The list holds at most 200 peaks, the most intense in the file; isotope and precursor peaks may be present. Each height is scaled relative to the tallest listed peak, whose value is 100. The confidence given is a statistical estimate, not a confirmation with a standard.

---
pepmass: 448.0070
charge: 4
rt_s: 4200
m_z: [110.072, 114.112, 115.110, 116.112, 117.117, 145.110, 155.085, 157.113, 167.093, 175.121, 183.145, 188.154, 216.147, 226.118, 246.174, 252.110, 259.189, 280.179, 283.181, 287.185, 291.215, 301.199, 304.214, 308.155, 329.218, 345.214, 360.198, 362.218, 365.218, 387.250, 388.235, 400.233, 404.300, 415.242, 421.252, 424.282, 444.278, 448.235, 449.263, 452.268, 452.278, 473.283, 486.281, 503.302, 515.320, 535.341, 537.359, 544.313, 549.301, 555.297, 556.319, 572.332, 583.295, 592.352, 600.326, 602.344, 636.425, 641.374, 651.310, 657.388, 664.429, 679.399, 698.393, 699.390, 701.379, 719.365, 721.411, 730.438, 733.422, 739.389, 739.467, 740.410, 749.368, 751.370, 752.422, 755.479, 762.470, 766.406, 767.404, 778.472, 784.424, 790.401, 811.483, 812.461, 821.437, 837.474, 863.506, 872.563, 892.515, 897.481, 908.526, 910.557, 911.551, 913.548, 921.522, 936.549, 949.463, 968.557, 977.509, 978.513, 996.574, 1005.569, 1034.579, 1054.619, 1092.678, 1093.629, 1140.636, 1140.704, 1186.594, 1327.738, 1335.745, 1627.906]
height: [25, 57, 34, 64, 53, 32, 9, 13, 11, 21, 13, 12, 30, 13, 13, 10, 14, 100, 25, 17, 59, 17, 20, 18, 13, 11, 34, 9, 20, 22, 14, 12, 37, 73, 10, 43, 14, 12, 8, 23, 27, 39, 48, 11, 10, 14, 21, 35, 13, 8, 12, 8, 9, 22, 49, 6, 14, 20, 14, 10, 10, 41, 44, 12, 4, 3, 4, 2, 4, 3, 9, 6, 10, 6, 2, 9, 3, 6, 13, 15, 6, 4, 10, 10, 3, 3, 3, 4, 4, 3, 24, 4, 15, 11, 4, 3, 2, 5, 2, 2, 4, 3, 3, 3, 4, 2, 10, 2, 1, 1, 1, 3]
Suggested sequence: [iTRAQ4plex]-AAQANPSPPIGPALGQR, probability 0.99
Modified residues: an iTRAQ 4-plex tag on the N-terminus | Precursor mass error: +12.5 ppm | Bond coverage: 14 of 16 | Neutral mass: 1787.999 Da
Annotated peaks:
b3: 415.242
reporter ion: 116.112
reporter ion: 114.112
reporter ion: 117.117
b5: 600.326
b4: 486.281
y7: 698.393
y4: 473.283
y5: 544.313
reporter ion: 115.110
y3: 360.198
cleaved tag: 145.110
b1: 216.147
y9: 908.526
a3: 387.250
y1: 175.121
internal PPIG: 365.218
y6: 641.374
b2: 287.185
a2: 259.189
internal GPA: 226.118
internal PSPPIG: 549.301
a1: 188.154
y7 iso1: 699.390
y10++: 503.302
y8: 811.483
b5-NH3: 583.295
a5: 572.332
b7: 784.424
b7-H2O: 766.406
y10: 1005.569
b9: 978.513

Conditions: Species of origin: Acidithiobacillus ferrooxidans ATCC 53993. Sample details: strain: ATCC 53993; material: cells; itraq mix: control (114), adapted to 100 mM CdSO4 (115), 60 min shock in 75 mM CdSO4 (116). Protease used: trypsin. Spectra were acquired on TripleTOF 5600.